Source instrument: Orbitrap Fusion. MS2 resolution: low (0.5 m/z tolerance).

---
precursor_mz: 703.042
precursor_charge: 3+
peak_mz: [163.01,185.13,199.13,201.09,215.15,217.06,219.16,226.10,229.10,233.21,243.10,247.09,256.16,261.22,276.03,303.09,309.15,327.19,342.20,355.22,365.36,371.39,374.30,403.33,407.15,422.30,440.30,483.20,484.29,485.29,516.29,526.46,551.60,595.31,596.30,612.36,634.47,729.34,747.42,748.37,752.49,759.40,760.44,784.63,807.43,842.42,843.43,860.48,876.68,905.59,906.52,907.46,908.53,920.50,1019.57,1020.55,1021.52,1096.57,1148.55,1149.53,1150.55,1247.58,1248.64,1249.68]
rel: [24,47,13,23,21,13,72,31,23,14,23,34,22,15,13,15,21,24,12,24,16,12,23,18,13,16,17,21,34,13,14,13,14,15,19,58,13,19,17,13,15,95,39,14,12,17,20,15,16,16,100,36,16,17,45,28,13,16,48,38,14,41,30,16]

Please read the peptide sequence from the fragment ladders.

Precursor m/z = 703.042, charge = 3+, neutral mass = 2106.104 Da.

y ions in order from the C-terminus, measured from water plus a proton (19.018):
y 185.13: +166.11 = an unresolved gap
y 256.16: +71.03 = A
y 355.22: +99.06 = V
y 484.29: +129.07 = E
y 612.36: +128.07 = K/Q
y 759.40: +147.04 = F
y 906.52: +147.12 = F
y 1019.57: +113.05 = L/I
y 1148.55: +128.98 = E
y 1247.58: +99.03 = V
From the end of the y ladder to the whole peptide (MH+): 859.53 = an unresolved gap

Here is the b series, read from the N-terminus and starting from a proton (1.007):
b2 247.09: +246.08 = a gap that could be D + M, or F + V, or M(+15.99) + V
b 747.42: +500.33 = an unresolved gap
b 860.48: +113.06 = L/I

Putting the steps together: (246.08 Da)(500.33 Da)LVELFF(K/Q)EVA(166.11 Da). This is not a full sequence. L stands for leucine or isoleucine, which have the same mass.

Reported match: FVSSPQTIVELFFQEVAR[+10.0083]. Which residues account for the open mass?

246.08 Da is FV, whose residues add up to 246.137.
500.33 Da is SSPQT, whose residues add up to 500.223.
166.11 Da is R[+10.0083], whose residues add up to 166.109.
The peptide's calculated mass is 2106.103 Da.

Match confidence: firm
Peak assignments: 185.13 y1+; 219.16 a2+; 229.10 b2-H2O+; 247.09 b2+; 256.16 y2+; 355.22 y3+; 484.29 y4+; 485.29 y4+ 13C; 595.31 y5-NH3+; 612.36 y5+; 729.34 b7-H2O+; 747.42 b7+; 759.40 y6+; 760.44 y6+ 13C; 842.42 b8-H2O+; 843.43 b8-NH3+; 860.48 b8+; 906.52 y7+; 907.46 y7+ 13C; 1019.57 y8+; 1020.55 y8+ 13C; 1148.55 y9+; 1149.53 y9+ 13C; 1247.58 y10+; 1248.64 y10+ 13C